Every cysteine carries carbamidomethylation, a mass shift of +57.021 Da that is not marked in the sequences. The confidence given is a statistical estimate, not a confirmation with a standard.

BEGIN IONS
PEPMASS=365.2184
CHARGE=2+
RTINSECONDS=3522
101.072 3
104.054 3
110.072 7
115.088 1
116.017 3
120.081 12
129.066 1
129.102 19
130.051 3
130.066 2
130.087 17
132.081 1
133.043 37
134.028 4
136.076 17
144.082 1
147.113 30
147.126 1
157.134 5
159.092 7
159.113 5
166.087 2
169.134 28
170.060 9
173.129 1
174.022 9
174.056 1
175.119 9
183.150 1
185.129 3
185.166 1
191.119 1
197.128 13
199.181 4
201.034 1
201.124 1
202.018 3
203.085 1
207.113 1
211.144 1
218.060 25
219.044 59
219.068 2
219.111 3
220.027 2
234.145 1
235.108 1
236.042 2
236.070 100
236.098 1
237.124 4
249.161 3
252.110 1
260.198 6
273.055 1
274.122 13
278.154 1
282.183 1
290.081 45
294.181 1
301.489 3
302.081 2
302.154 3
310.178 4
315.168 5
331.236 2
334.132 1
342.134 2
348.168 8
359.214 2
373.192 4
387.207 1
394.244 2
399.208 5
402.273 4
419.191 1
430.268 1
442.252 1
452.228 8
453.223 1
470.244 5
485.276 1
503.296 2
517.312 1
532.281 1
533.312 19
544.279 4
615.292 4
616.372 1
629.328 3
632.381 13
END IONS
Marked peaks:
y1 +K	147.11
y2 +I	260.20
y3 +A	331.24
y4 +A	402.27
y5 +M	533.31
y6 +V	632.38
b2 +PV	197.13
b4 +MA	399.21
b5 +A	470.24
y1-H2O	129.10
y1-NH3	130.09
b5-H2O	452.23
a2	169.13
a5	442.25
int. MAA	274.12
int. VMA	302.15
int. VMAA	373.19
int. MAAI	387.21
M immonium	104.05
Candidate: PVMAAIK
Certainty: very high, 99%
Chemical formula: C33H60N8O8S | Calculated monoisotopic mass: 728.4255 Da | Backbone bonds with an ion: 6 of 6 | Species: Gallus gallus | Neutral mass: 728.422 Da

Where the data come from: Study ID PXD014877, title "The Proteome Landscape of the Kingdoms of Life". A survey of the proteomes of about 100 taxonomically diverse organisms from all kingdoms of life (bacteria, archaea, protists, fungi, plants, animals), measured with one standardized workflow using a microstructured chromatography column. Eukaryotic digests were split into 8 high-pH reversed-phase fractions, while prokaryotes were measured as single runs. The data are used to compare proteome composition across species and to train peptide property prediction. The sample: organism: Gallus gallus; fraction: high-pH fraction 7. The digesting enzyme was trypsin. Instrument = Q Exactive; fragmentation = HCD.